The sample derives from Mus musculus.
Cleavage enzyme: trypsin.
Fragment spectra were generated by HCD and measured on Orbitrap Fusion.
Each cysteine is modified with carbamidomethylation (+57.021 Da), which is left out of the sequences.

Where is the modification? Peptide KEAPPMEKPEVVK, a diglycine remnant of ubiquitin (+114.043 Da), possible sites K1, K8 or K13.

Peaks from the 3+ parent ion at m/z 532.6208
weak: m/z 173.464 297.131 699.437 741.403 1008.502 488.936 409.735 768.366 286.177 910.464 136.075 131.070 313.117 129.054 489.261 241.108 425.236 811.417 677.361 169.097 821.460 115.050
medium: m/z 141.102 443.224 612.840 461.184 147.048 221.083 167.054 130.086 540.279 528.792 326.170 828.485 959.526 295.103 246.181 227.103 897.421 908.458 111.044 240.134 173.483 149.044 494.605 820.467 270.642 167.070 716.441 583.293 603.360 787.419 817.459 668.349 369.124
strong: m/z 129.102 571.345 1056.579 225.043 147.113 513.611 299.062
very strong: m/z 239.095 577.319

K1 is the modified position, so the peptide reads K(gg)EAPPMEKPEVVK. b(3) at 443.224, y(10)^2+ at 577.319 and y(9) at 1056.579 can be explained by K1 but not by K8. The observation of y(5) at 571.345, y(10)^2+ at 577.319 and y(9) at 1056.579 is consistent with K1 and inconsistent with K13.

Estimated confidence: firm
Annotated peaks:
- y(1)-H2O, 129.102
- y(1)-NH3, 130.086
- y(1), 147.113
- y(2), 246.181
- b(4)^2+, 270.642
- y(5)^2+, 286.177
- PEV internal, 326.170
- b(3), 443.224
- y(9)^2+, 528.792
- b(4), 540.279
- y(5), 571.345
- y(10)^2+, 577.319
- PPMEK internal, 583.293
- y(11)^2+, 612.840
- y(12)-H2O^2+, 668.349
- y(12)^2+, 677.361
- y(6), 699.437
- b(6), 768.366
- y(7), 828.485
- b(7), 897.421
- y(8), 959.526
- y(9), 1056.579